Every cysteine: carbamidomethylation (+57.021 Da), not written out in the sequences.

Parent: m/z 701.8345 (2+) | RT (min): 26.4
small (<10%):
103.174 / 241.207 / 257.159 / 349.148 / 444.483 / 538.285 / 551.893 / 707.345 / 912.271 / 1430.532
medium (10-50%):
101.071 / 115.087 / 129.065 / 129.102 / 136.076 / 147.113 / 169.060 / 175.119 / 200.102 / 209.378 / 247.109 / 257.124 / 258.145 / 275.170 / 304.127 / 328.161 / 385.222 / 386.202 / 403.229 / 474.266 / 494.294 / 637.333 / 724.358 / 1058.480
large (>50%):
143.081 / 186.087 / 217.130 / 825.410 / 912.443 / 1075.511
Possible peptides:
- AAGQYSTSYAQQK 99%
Mass error: +1.4 ppm | Matched intensity: 80% | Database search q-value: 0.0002 | Neutral mass: 1401.654 Da
Assignments: 101.07 [immonium Q]; 115.09 [a2]; 129.07 [int AG]; 129.10 [y1-H2O]; 136.08 [immonium Y]; 143.08 [b2]; 147.11 [y1]; 186.09 [int GQ]; 200.10 [b3]; 257.12 [int QQ]; 257.16 [y2-H2O]; 258.15 [y2-NH3]; 275.17 [y2]; 328.16 [b4]; 349.15 [int GQY]; 385.22 [y3-H2O]; 386.20 [y3-NH3]; 403.23 [y3]; 474.27 [y4]; 637.33 [y5]; 707.35 [y6-NH3]; 724.36 [y6]; 825.41 [y7]; 912.44 [y8]; 1058.48 [y9-NH3]; 1075.51 [y9]

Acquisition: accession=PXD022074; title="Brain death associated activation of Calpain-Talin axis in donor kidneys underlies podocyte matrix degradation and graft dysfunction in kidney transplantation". The sample was sourced from Homo sapiens. Recorded for this sample: run type: fraction series; material: kidney cortex biopsy, pooled; fraction: gel slice 08. Proteolysis: trypsin. Measured on Q Exactive HF.